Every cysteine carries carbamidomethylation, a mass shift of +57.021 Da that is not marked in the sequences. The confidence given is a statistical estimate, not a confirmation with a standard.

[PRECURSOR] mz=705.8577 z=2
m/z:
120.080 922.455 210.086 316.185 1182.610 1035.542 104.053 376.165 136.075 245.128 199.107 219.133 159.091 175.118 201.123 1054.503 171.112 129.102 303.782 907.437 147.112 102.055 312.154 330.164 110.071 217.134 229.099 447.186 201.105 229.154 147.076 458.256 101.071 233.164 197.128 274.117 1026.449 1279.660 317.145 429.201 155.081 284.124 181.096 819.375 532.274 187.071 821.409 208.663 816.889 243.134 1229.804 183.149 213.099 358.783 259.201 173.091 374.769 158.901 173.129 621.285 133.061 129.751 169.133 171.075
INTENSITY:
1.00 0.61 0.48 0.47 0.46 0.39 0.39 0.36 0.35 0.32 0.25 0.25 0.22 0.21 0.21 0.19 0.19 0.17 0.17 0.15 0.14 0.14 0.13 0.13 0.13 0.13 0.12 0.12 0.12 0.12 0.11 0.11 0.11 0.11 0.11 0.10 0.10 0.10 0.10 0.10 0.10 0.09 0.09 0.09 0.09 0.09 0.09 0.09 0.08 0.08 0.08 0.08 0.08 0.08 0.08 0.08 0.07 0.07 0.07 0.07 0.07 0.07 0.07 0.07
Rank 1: MPFITEELFQR, 0.99
Molecular formula: C65H99N15O18S | Theoretical neutral mass: 1409.7013 Da | Bond coverage: 6 of 10 | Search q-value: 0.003 | Observed mass: 1409.701 Da | Termini: one end was not made by the enzyme | Residues whose order the peaks leave open: E6-Q10
Peak annotations: 175.118 y1; 821.409 y6; 922.455 y7; 1035.542 y8; 1182.610 y9; 1279.660 y10; 229.099 b2; 376.165 b3; 201.105 a2; 101.071 Imm-Q; 102.055 Imm-E; 104.053 Imm-M; 120.080 Imm-F

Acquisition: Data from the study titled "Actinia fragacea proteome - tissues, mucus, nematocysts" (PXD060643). The sample comes from Actinia fragacea. Conditions of this sample: extract: SDT buffer protein extract, trypsin digest. The protease here was trypsin. The measurements used Q Exactive HF as the mass spectrometer and HCD for fragmentation.